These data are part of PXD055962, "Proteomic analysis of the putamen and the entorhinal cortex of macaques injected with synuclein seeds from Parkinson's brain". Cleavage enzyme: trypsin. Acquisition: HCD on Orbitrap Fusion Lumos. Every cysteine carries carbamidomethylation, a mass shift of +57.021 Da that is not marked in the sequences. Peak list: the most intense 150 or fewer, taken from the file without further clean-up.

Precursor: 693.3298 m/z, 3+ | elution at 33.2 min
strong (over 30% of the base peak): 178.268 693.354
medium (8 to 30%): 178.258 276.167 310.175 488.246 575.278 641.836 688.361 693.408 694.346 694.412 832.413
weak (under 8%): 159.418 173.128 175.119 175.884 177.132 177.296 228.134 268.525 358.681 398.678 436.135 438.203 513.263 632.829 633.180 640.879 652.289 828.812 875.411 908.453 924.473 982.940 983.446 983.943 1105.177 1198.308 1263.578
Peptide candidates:
- LSQSVYHGASSEGSLSPDTR (99%)
Mods: none
Formula: C86H136N26O34
Theoretical neutral mass: 2076.9712 Da
Precursor mass error: -1.8 ppm
Intensity explained: 25%
Protein: Wiskott-Aldrich syndrome protein family member (WASF3, A0A096N954)
Neutral mass: 2076.968 Da
What each peak is: a2 (173.128), y1 (175.119), y2 (276.167), y4 (488.246), y5 (575.278), y6 (688.361), y8 (832.413), y17^2+ (875.411), y19^2+ (982.940), y19^2+ isotope (983.446), y19^2+ 2nd isotope (983.943), y13 (1263.578)